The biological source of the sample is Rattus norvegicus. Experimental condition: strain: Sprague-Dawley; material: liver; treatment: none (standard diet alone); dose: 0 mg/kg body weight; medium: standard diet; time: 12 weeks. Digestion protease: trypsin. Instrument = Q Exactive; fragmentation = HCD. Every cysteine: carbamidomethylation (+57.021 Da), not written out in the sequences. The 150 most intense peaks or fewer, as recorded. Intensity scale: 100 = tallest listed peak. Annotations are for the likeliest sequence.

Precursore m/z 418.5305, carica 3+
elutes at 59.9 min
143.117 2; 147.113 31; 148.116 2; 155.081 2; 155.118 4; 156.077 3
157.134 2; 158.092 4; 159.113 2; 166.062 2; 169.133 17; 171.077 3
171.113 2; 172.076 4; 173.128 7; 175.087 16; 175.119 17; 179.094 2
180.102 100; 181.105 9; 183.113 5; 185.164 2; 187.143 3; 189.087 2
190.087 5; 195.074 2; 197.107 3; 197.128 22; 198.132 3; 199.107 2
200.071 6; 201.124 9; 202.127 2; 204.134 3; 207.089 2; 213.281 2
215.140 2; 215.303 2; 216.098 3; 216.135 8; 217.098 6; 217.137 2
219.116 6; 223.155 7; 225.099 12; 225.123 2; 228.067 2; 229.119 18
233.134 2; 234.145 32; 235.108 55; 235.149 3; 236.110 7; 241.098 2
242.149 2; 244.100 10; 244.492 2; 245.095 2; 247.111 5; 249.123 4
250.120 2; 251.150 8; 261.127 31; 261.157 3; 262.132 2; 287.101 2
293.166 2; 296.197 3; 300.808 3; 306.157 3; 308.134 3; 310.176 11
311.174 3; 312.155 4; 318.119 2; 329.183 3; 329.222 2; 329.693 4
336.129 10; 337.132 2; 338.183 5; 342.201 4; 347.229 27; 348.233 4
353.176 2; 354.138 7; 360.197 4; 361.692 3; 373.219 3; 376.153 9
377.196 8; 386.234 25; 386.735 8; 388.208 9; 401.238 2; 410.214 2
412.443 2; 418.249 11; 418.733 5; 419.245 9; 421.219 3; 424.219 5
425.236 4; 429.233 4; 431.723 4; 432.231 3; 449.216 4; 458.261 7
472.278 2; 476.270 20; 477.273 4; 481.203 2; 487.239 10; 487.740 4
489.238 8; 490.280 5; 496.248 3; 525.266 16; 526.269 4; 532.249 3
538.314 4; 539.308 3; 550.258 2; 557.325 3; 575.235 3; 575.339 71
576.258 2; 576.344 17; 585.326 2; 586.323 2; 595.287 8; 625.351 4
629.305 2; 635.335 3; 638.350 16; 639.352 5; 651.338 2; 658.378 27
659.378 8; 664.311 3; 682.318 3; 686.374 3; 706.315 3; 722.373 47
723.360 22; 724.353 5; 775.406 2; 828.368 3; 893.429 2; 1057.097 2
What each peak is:
- y1, 147.113
- y1 M+1, 148.116
- a2, 235.108
- a2 M+1, 236.110
- b2-H2O, 245.095
- y2, 310.176
- y6 2+, 388.208
- y3, 424.219
- y7 2+, 431.723
- y8-H2O 2+, 487.239
- y8-H2O 2+ M+1, 487.740
- y8 2+, 496.248
- y4, 525.266
- y4 M+1, 526.269
- y5, 638.350
- y5 M+1, 639.352
- y6, 775.406
What it could be:
- DFESHITNYK	confident, 99%
Modified residues: none
Formula: C56H80N14O19
Intensity explained: 16%
Bond coverage: 8 of 9
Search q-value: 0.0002
From protein: Eukaryotic translation initiation factor 3 subunit C (Eif3c, B5DFC8)
Residues: 151-160
Neutral mass: 1252.570 Da
Order not shown by the fragments: D1-F2